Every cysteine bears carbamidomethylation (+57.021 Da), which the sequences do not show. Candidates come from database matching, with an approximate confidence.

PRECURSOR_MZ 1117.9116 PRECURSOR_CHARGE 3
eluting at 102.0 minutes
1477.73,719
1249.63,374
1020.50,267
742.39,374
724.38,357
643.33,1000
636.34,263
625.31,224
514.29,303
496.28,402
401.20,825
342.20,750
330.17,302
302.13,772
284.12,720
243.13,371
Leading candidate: ATEVLEVIPAGAEPLPATDGYYREELAHLAR (low)
Measured neutral mass: 3350.713 Da
Fragment ions:
y12+: 1477.73
b3+: 302.13
b4+: 401.20
b5+: 514.29
b6+: 643.33
b7+: 742.39
b3-H2O+: 284.12
b5-H2O+: 496.28
b6-H2O+: 625.31
b7-H2O+: 724.38
LE internal: 243.13
TEV internal: 330.17
EVL internal: 342.20

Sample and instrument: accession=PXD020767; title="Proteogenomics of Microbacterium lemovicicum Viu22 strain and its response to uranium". Sample: Microbacterium sp. LEw-1055. Conditions of this sample: strain: Viu22. Protein cleavage by trypsin. These spectra were measured on Q Exactive HF.